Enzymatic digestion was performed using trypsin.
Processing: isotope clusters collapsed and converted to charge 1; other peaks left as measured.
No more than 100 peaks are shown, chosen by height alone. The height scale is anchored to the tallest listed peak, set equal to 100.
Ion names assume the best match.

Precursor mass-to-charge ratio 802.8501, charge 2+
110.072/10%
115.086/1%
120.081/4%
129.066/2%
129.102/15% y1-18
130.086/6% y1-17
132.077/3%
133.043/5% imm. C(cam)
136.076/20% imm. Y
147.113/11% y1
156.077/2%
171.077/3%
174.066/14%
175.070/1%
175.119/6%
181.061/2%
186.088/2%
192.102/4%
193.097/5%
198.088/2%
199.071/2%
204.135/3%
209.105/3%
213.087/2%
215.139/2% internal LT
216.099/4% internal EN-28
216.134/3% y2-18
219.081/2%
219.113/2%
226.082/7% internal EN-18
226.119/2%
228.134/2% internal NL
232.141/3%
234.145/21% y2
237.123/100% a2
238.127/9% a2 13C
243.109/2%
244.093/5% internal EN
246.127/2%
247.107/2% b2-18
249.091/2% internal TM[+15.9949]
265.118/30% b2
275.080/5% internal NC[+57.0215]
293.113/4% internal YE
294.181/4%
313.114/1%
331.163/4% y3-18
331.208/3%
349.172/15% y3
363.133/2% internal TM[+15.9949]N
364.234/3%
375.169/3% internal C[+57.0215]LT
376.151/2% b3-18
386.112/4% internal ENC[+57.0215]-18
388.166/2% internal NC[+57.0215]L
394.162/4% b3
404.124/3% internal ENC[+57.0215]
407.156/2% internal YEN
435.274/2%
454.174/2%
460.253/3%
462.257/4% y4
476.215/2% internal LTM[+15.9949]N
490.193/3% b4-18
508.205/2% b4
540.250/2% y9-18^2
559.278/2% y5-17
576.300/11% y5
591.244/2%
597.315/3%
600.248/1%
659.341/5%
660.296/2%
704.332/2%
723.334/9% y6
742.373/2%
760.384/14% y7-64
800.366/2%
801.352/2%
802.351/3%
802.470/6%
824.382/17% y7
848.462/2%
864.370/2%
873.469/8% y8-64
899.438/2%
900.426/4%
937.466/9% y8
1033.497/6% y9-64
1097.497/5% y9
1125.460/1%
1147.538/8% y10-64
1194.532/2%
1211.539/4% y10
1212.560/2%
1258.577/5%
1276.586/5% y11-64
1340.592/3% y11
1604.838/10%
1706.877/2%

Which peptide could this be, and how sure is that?
1) TYENC[+57.0215]LTM[+15.9949]NLDSK (confidence 99%)

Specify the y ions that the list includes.
y1, y2, y3, y4, y5, y6, y7, y8, y9, y10 and y11.

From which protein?
SFRICE_009896 (SFRICE_009896, A0A2H1WXX7, Spodoptera frugiperda), residues 1444 to 1456 (other genes whose proteins hold it: 1).